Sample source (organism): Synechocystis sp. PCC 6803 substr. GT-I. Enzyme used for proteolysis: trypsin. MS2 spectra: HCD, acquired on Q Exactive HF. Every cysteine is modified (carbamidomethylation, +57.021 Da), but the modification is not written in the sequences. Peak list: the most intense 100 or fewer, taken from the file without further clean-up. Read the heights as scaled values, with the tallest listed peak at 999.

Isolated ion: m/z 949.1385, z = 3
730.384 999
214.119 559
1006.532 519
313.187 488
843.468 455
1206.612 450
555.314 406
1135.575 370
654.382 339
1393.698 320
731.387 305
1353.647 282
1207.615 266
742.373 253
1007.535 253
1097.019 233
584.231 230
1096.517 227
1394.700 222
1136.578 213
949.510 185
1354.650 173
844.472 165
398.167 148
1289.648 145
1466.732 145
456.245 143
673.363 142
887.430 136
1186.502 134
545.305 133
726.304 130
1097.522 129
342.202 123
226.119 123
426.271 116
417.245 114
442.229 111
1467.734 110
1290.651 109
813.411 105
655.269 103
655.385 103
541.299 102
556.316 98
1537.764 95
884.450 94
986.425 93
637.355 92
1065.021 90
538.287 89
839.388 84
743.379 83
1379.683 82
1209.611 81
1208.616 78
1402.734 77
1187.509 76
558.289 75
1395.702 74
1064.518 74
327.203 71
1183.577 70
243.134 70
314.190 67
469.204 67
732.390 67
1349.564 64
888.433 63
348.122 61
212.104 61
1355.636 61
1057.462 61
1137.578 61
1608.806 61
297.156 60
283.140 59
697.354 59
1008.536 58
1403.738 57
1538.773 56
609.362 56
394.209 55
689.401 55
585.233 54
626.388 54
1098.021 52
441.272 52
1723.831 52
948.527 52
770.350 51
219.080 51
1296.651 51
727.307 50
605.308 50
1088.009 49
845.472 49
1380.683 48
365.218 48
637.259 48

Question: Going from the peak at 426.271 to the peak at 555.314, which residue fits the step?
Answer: Observed difference: 129.043. Matching residue: glutamate (E). Residue mass: 129.043.

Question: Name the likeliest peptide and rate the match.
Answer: VNVIEVPNADADAALM[Oxidation]AEYIGQQLER (99%)

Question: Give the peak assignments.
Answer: 417.245 [y3]; 545.305 [y4]; 673.363 [y5]; 730.384 [y6]; 843.468 [y7]; 1006.532 [y8]; 1135.575 [y9]; 1206.612 [y10]; 1353.647 [y11]; 1466.732 [y12]; 1537.764 [y13]; 1608.806 [y14]; 1723.831 [y15]; 1096.517 [y20 2+]; 214.119 [b2]; 313.187 [b3]; 426.271 [b4]; 555.314 [b5]; 654.382 [b6]; 1379.683 [b14]; 1289.648 [y11-CH4SO]; 1402.734 [y12-CH4SO]; 1064.518 [y20-CH4SO 2+]; 1088.009 [y20-NH3 2+]; 538.287 [b5-NH3]; 637.355 [b6-NH3]; 626.388 [a6]; 212.104 [internal PN]; 219.080 [internal M[Oxidation]A]; 243.134 [internal IE]; 283.140 [internal PNA]; 327.203 [internal NVI]; 342.202 [internal VIE]; 348.122 [internal M[Oxidation]AE]; 398.167 [internal PNAD]; 441.272 [internal VIEV]; 456.245 [internal NVIE]; 469.204 [internal PNADA]; 584.231 [internal PNADAD]; 314.190 [b3 iso1]; 556.316 [b5 iso1]; 585.233 [internal PNADAD iso1]; 655.385 [b6 iso1]; 731.387 [y6 iso1]; 732.390 [y6 iso2]; 844.472 [y7 iso1]; 845.472 [y7 iso2]; 1007.535 [y8 iso1]; 1008.536 [y8 iso2]; 1065.021 [y20-CH4SO 2+ iso1]; 1097.019 [y20 2+ iso1]; 1097.522 [y20 2+ iso2]; 1098.021 [y20 2+ iso3]; 1136.578 [y9 iso1]; 1137.578 [y9 iso2]; 1207.615 [y10 iso1]; 1208.616 [y10 iso2]; 1209.611 [y10 iso3]; 1290.651 [y11-CH4SO iso1]; 1354.650 [y11 iso1]; 1380.683 [b14 iso1]; 1403.738 [y12-CH4SO iso1]; 1467.734 [y12 iso1]; 1538.773 [y13 iso1]

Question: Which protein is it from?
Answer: Small ribosomal subunit protein uS3 (rpsC, P73314), residues 103 to 128.

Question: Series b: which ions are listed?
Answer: b2, b3, b4, b5, b6 and b14.

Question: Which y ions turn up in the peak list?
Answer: y3, y4, y5, y6, y7, y8, y9, y10, y11, y12, y13, y14, y15 and y20.

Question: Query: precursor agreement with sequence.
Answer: Error in ppm: -0.9 (calculated m/z 949.1394).